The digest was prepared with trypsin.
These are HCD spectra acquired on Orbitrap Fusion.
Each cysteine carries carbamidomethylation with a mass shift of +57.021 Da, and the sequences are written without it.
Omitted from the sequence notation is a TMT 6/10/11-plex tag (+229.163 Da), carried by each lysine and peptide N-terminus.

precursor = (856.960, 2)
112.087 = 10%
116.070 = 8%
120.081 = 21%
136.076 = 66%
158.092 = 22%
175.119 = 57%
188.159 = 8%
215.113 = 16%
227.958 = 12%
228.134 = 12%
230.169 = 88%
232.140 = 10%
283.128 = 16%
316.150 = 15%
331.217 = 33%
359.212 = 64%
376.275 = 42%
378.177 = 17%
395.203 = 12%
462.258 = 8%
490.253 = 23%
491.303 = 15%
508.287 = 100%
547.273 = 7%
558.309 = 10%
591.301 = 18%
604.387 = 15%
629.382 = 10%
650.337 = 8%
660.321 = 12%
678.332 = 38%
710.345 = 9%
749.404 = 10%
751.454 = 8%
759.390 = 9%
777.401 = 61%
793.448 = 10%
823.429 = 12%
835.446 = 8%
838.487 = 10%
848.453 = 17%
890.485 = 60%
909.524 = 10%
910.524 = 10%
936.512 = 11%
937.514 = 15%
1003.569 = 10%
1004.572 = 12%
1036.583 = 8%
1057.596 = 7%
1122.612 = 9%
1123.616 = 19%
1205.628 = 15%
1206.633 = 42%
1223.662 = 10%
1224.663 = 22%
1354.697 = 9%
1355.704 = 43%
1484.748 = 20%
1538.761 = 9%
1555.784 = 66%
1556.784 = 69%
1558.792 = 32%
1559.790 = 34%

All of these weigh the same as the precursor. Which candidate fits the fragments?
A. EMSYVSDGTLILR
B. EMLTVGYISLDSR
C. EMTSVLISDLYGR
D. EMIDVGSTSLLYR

C. Matched b and y ions stand at 5 for A, 5 for B, 18 for C and 5 for D.

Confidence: very high
Peak identities: y1 (175.12), y2 (232.14), y3 (395.20), y4 (508.29), y6 (710.35), y7 (823.43), y8 (936.51), y10 (1122.61), y11 (1223.66), y12 (1354.70), b1 (359.21), b2 (490.25), b3 (591.30), b4 (678.33), b5 (777.40), b6 (890.49), b7 (1003.57), b9 (1205.63), y1-NH3 (158.09), y2-NH3 (215.11), y3-NH3 (378.18), y11-NH3 (1206.63), b4-H2O (660.32), b5-H2O (759.39), a1 (331.22), a2 (462.26), a4 (650.34), a5 (749.40), int ISD (316.15), imm R-NH3 (112.09), imm Y (136.08), cleaved tag (230.17), b7 iso1 (1004.57)